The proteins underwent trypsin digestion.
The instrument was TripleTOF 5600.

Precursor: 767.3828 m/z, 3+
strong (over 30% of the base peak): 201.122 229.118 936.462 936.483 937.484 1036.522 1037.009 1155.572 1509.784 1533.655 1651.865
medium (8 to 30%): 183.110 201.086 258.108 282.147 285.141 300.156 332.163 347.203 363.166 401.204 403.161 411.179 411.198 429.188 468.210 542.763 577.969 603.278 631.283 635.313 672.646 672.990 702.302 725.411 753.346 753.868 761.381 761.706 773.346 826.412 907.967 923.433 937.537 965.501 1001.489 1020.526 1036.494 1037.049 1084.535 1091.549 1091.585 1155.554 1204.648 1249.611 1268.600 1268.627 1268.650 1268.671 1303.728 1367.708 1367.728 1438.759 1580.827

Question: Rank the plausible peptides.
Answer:
#1 EVAEGYAAAAVLAM(+15.99)PDQHLATR - near certain

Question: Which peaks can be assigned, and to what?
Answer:
937.484,y8
1651.865,y16
1036.522,y20²⁺
936.483,y18²⁺
201.122,a2
1037.009,y20²⁺ iso1
1509.784,y14
229.118,b2
1580.827,y15
282.147,b3-H2O
1438.759,y13
201.086,internal-AE
702.302,b7-H2O
258.108,internal-AEG
907.967,y17²⁺
1268.650,y11
725.411,y6
1204.648,y11-CH4SO
761.706,precursor-NH3³⁺
631.283,b6-H2O
761.381,precursor-H2O³⁺
468.210,b5-H2O
1303.728,y12-CH4SO
1084.535,y9
1155.554,y10
1020.526,y9-CH4SO
773.346,b8-H2O
1367.708,y12
347.203,y3
300.156,b3
411.179,b4-H2O
1091.549,y10-CH4SO
332.163,internal-LAM(+15.99)
401.204,a4
542.763,y9²⁺
429.188,b4
363.166,internal-GYAA

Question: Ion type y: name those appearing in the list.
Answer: y3, y6, y8, y9, y10, y11, y12, y13, y14, y15, y16, y17, y18 and y20.